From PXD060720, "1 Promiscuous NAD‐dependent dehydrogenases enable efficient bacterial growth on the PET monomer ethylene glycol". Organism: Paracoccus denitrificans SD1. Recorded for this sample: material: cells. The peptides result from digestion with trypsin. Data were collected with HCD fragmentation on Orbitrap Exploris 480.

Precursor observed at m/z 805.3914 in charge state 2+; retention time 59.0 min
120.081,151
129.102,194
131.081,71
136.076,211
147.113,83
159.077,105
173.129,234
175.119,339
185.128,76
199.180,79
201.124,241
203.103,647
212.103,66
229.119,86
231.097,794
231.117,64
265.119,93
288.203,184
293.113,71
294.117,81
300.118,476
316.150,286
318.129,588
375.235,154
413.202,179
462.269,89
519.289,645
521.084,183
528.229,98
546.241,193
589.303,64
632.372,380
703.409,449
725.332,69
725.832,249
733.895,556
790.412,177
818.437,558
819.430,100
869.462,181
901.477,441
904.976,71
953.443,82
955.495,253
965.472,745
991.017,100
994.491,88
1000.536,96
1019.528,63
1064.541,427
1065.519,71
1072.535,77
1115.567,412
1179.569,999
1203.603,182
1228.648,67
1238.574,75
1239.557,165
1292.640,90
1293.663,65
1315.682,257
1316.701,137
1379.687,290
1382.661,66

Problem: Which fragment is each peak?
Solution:
173.13 int. SI-CO
175.12 y1
185.13 int. AL
201.12 int. SI
203.10 a2
229.12 int. ID
231.10 b2
288.20 y2
300.12 b3-H2O
316.15 int. SID
318.13 b3
375.24 y3
413.20 b4-H2O
462.27 y4
519.29 y5
528.23 b5-H2O
546.24 b5
632.37 y6
703.41 y7
818.44 y8
901.48 y9-CH4SO
965.47 y9
1000.54 y10-CH4SO
1064.54 y10
1115.57 y11-CH4SO
1179.57 y11
1228.65 y12-CH4SO
1292.64 y12
1315.68 y13-CH4SO
1379.69 y13

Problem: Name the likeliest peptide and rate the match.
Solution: TESIDVM(+15.99)DALGSSIR
Estimated confidence: 99%